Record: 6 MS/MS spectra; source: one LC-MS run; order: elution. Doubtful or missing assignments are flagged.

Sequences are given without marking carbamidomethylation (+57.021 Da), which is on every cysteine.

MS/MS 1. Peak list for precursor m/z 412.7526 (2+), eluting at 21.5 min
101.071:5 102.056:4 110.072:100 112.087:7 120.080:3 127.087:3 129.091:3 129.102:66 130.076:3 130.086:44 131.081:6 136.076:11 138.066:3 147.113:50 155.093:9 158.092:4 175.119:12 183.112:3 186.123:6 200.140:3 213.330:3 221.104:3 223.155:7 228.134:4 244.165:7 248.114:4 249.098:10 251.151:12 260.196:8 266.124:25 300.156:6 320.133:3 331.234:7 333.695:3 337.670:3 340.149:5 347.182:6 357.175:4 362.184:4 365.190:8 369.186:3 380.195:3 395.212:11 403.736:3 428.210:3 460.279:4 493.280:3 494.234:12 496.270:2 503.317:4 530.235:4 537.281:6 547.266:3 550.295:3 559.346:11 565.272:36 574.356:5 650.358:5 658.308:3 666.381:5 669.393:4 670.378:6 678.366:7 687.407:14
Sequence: HLELGKK
Match probability: 0.60
Peak labels:
102.056  imm(E)
110.072  imm(H)
129.102  y1-H2O+
130.086  y1-NH3+
147.113  y1+
223.155  a2+
251.151  b2+
300.156  internal-ELG
362.184  b3-H2O+
380.195  b3+
493.280  b4+
550.295  b5+
574.356  y5+

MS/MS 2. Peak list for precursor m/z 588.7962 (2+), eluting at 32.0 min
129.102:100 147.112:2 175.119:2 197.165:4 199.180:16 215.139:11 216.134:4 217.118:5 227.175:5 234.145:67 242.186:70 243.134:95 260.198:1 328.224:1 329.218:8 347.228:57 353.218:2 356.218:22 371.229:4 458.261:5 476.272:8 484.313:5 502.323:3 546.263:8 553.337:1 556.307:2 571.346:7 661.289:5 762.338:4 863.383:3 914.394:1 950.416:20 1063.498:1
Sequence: no confident match

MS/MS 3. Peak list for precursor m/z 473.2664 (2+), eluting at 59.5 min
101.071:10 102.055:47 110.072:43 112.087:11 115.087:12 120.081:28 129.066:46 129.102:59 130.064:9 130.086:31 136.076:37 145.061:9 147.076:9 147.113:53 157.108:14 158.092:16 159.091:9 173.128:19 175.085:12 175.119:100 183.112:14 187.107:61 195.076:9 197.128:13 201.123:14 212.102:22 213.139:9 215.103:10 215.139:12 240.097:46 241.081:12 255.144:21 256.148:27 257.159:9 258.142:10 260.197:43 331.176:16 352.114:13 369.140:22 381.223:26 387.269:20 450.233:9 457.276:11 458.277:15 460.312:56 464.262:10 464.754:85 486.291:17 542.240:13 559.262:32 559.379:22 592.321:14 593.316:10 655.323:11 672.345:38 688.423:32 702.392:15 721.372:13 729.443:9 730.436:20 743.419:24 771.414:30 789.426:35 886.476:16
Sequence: RSWELVR
Match probability: 0.85
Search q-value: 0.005
Peak labels:
102.055  imm(E)
112.087  imm(R-NH3)
157.108  y1-H2O+
158.092  y1-NH3+
159.091  imm(W)
175.119  y1+
257.159  y2-NH3+
387.269  y3+
464.262  prec-H2O++
464.754  prec-NH3++
542.240  b4-NH3+
559.262  b4+
655.323  b5-NH3+
672.345  b5+
702.392  y5+
743.419  a6+
771.414  b6+
789.426  y6+

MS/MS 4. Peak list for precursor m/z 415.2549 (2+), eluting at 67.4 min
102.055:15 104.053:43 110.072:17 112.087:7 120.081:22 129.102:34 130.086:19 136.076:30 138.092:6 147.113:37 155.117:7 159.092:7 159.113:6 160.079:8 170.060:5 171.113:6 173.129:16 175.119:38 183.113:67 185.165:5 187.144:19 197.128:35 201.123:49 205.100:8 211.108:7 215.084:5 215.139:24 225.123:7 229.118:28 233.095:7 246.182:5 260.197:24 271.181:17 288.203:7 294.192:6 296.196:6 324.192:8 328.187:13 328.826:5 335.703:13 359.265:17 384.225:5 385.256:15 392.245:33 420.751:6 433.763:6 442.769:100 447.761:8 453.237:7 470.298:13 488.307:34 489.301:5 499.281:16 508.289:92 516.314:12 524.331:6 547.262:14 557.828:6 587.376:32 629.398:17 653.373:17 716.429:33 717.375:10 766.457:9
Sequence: ELVEVLK
Match probability: 0.45
Alternative assignments: ELVEVIK [0.45]
I/L variants: identical fragment masses.
Peak labels for the leading candidate:
102.055  a1+
129.102  y1-H2O+
130.086  y1-NH3+
147.113  y1+
215.139  a2+
225.123  b2-H2O+
260.197  y2+
294.192  y5++
324.192  b3-H2O+
328.187  internal-VEV
359.265  y3+
453.237  b4-H2O+
470.298  y4-H2O+
488.307  y4+
587.376  y5+

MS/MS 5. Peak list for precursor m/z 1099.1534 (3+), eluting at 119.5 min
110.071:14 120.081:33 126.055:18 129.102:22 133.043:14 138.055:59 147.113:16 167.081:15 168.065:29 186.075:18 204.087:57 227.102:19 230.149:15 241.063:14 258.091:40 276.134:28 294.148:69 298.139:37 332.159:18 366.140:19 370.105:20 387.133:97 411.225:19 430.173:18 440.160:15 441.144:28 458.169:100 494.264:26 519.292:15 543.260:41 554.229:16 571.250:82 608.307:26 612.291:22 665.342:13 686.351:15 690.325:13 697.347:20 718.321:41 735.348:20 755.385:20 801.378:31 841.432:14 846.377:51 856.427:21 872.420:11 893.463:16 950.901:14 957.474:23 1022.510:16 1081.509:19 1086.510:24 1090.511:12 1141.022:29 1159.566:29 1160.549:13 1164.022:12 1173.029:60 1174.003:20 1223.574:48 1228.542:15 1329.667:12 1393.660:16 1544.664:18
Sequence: no confident match

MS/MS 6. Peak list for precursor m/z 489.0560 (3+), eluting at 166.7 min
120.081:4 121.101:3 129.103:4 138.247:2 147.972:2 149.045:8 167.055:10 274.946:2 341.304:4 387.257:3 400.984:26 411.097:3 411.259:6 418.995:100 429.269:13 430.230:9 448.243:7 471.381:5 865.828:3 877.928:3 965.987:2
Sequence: no confident match

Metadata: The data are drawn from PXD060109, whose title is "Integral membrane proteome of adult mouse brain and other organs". organism=Mus musculus. Recorded for this sample: genotype: wild type; material: kidney; extract: integral membrane fraction (carbonate-extracted); time: adult. Protein cleavage by trypsin.